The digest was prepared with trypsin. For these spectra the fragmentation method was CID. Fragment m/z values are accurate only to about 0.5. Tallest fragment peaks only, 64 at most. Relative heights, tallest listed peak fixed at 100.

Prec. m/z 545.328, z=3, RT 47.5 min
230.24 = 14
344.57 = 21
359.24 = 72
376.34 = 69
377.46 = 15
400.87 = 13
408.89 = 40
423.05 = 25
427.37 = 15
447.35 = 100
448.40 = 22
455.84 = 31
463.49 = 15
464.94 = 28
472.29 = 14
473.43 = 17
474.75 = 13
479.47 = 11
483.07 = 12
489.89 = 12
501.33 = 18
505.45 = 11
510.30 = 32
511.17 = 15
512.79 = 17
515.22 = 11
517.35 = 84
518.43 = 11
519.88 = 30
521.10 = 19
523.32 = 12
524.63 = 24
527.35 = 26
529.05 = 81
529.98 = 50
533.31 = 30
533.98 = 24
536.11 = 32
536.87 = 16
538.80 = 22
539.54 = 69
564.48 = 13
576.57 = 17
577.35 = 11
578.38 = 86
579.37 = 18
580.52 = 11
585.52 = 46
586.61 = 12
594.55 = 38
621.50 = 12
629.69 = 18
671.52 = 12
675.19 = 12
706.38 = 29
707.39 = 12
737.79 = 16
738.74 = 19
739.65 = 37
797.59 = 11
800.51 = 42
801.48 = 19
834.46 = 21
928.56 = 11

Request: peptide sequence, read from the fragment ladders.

Precursor m/z 545.328 at 3+ works out to 1632.962 Da neutral mass.

Reading the y ions from the C-terminus, with water plus a proton (19.018) as the start:
y1 376.34: +357.32 = K(+229.16)
y2 447.35: +71.01 = A
y3 578.38: +131.03 = M
y4 706.38: +128.00 = Q
y5 834.46: +128.08 = Q
Gap from the last y ion to MH+: 799.51 = a gap, left open

b ladder from the N-terminus, baseline proton = 1.007:
b? 671.52: +670.51 = a gap, left open
b? 800.51: +128.99 = E
b? 928.56: +128.05 = Q

Partial sequence: [gap 670.51]EQQMAK(+229.16).

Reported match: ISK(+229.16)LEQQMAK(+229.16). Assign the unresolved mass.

ISK(+229.16)L accounts for the 670.51 gap (calc. 670.458).
The peptide's calculated mass is 1632.964 Da.

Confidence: 0.99
Interpreted peaks:
y1 376.34
y2 447.35
y3 578.38
y4 706.38
y5 834.46
y7(2+) 538.80
b4 671.52
b5 800.51
b5(2+) 400.87
b6 928.56
b6(2+) 464.94
b7(2+) 529.05
b8(2+) 594.55
b6-18(2+) 455.84
b7-18(2+) 519.88
b8-18(2+) 585.52
parent-18(3+) 539.54
y1 M+1 377.46
y2 M+1 448.40
y3 M+1 579.37
y4 M+1 707.39
b5 M+1 801.48